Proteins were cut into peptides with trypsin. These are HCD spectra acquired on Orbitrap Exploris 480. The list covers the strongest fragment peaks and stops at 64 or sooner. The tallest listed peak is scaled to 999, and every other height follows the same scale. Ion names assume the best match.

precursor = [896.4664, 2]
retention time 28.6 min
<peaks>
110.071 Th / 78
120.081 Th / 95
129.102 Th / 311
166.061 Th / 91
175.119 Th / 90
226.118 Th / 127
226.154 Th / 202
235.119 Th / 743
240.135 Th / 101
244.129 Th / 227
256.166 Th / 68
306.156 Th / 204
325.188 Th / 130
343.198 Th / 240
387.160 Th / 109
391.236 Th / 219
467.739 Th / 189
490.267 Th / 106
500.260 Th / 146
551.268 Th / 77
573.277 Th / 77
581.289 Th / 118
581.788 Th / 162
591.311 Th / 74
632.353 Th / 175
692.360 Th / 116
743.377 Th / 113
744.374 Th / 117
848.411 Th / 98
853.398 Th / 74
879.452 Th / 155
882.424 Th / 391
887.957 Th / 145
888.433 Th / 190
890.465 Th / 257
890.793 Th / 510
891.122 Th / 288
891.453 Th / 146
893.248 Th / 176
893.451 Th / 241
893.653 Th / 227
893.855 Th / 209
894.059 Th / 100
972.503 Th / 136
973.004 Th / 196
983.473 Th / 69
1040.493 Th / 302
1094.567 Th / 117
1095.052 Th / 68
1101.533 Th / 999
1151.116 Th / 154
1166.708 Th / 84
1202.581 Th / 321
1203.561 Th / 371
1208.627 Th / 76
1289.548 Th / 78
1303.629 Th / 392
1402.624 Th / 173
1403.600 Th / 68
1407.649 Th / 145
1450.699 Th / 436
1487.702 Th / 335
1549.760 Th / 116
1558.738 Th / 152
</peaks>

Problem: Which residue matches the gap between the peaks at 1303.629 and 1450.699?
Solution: Measured gap 147.070 versus residue mass 147.068: a match to phenylalanine (F).

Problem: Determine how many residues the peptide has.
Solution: Residue count: 15.

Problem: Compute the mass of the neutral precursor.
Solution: Mass (neutral) 1790.918 Da, computed as (m/z − 1.00728) × 2.

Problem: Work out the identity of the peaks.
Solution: 120.08 imm. F, 175.12 y1, 226.12 b2-NH3, 325.19 b3-NH3, 551.27 y9++, 632.35 y5, 1101.53 y9, 1202.58 y10, 1303.63 y11, 1450.70 y12, 1549.76 y13

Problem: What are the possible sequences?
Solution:
  NKVFTTPQEDWAISR (prob. 90%)

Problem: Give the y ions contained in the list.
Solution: y1, y5, y9, y10, y11, y12 and y13.

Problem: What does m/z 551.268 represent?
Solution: Ion: y9++. m/z: 551.268. Corresponds to the last 9 residues (PQEDWAISR), charge 2+.

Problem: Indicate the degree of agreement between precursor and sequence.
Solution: Error +12.9 ppm vs. calculated m/z 896.4549.

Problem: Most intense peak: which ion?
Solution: The ion y9 gives the peak at m/z 1101.533; it corresponds to the last 9 residues (PQEDWAISR), charge 1+.